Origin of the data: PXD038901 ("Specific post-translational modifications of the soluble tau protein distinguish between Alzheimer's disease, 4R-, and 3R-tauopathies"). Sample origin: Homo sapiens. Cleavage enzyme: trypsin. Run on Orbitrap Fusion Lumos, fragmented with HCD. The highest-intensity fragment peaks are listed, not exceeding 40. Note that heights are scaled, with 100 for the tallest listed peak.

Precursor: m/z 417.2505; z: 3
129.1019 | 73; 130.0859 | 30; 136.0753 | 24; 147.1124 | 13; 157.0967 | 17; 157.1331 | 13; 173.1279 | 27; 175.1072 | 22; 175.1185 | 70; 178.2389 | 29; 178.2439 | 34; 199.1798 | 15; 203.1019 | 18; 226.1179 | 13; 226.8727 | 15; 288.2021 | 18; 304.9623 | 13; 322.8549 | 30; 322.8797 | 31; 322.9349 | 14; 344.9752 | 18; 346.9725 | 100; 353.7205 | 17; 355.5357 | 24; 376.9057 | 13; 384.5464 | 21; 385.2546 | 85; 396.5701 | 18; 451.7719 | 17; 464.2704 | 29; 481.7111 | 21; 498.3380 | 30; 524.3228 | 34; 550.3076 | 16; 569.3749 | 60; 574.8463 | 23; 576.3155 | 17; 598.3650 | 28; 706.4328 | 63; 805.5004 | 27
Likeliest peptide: TTNKVHAIPLR - secure, 99%
Modified residues: none
Chemical formula: C55H96N18O15
Calculated monoisotopic mass: 1248.7303 Da
Mass error: -0.5 ppm
Share of listed intensity explained: 40%
Bonds covered: 9 of 10
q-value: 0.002
Measured neutral mass: 1248.730 Da
Termini: one end was not made by the enzyme
Labelled peaks: a2+ at 175.1072, y1+ at 175.1185, b2+ at 203.1019, y2+ at 288.2021, y6++ at 353.7205, y3+ at 385.2546, y4+ at 498.3380, y9++ at 524.3228, y5+ at 569.3749, y10++ at 574.8463, y6+ at 706.4328, y7+ at 805.5004